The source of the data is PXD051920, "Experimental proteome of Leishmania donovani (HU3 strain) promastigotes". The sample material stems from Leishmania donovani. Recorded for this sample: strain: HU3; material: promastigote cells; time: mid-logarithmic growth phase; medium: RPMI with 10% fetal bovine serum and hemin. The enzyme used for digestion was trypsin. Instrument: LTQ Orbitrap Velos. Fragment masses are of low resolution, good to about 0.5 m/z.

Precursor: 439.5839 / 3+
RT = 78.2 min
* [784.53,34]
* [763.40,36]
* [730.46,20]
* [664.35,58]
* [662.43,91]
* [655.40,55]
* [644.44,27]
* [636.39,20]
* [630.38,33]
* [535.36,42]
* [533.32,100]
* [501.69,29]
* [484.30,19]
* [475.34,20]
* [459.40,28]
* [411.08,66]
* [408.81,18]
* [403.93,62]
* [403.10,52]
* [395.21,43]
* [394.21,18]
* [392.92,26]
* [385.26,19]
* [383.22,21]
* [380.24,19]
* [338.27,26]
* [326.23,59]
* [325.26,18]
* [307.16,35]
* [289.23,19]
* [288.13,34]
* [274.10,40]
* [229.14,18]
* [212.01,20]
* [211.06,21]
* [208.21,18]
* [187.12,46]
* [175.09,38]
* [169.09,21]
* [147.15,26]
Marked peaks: y1 +K 147.15, y2 +C(+57.02) 307.16, y4 +LL 533.32, y5 +E 662.43, b4 459.40, b6 +PV 655.40, b7 +E 784.53, b7 2+ 392.92, a2 229.14
Proposed peptide: KQTTPVELLC(+57.02)K
Match confidence: 99%
Modifications: carbamidomethylation on C10 | Calculated monoisotopic mass: 1315.7170 Da | Error: +9.8 ppm | Intensity explained: 30% | Order not shown by the fragments: K1-T4, P5-V6